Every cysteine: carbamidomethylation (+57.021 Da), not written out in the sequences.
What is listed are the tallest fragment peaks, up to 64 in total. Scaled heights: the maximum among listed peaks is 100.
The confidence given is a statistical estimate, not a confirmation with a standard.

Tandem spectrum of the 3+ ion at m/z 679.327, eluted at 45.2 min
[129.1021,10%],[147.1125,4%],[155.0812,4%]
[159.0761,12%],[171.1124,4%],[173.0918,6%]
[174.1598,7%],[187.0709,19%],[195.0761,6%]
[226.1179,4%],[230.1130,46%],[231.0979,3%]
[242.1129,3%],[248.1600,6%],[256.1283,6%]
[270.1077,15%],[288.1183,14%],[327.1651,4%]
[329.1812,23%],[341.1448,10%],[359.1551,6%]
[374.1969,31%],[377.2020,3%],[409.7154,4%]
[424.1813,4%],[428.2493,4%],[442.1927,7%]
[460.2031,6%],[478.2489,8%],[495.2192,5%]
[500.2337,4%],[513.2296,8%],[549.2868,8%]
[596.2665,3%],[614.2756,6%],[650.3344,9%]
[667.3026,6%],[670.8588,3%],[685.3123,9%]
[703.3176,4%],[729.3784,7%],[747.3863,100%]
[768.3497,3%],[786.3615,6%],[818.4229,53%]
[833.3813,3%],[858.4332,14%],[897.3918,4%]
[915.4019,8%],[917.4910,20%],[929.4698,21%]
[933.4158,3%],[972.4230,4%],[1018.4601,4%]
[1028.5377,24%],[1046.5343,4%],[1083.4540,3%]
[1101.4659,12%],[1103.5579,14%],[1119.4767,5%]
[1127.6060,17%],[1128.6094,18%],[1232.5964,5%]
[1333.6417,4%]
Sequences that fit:
- DATATATATEGEVAPTATETK (prob. 99%)
PTMs: none; Theoretical neutral mass: 2034.9593 Da; Intensity explained: 66%; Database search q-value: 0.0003; From protein: Uncharacterized protein (CAALFM_C602330WA, A0A1D8PPV6); Organism: Candida albicans; Order not fixed by the main ion series: D1-A2, A6-A8
Peak identities: 147.1125 = y1; 248.1600 = y2; 377.2020 = y3; 478.2489 = y4; 549.2868 = y5; 650.3344 = y6; 747.3863 = y7; 374.1969 = y7++; 818.4229 = y8; 409.7154 = y8++; 917.4910 = y9; 1046.5343 = y10; 1103.5579 = y11; 1232.5964 = y12; 1333.6417 = y13; 187.0709 = b2; 288.1183 = b3; 359.1551 = b4; 460.2031 = b5; 703.3176 = b8; 933.4158 = b10; 1119.4767 = b12; 129.1021 = y1-H2O; 729.3784 = y7-H2O; 270.1077 = b3-H2O; 341.1448 = b4-H2O; 442.1927 = b5-H2O; 513.2296 = b6-H2O; 614.2756 = b7-H2O; 685.3123 = b8-H2O; 786.3615 = b9-H2O; 915.4019 = b10-H2O; 972.4230 = b11-H2O; 1101.4659 = b12-H2O; 159.0761 = a2; 155.0812 = internal AT-H2O; 171.1124 = internal VA; 173.0918 = internal AT; 231.0979 = internal TE; 500.2337 = internal PTATE

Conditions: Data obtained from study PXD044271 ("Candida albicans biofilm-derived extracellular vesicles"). Sample origin: Candida albicans. Conditions of this sample: strain: SC5314; material: biofilm-derived extracellular vesicles; medium: RPMI 1640 with HEPES; time: 48 h biofilm growth. The digesting enzyme was trypsin. Analysis was carried out on Q Exactive HF.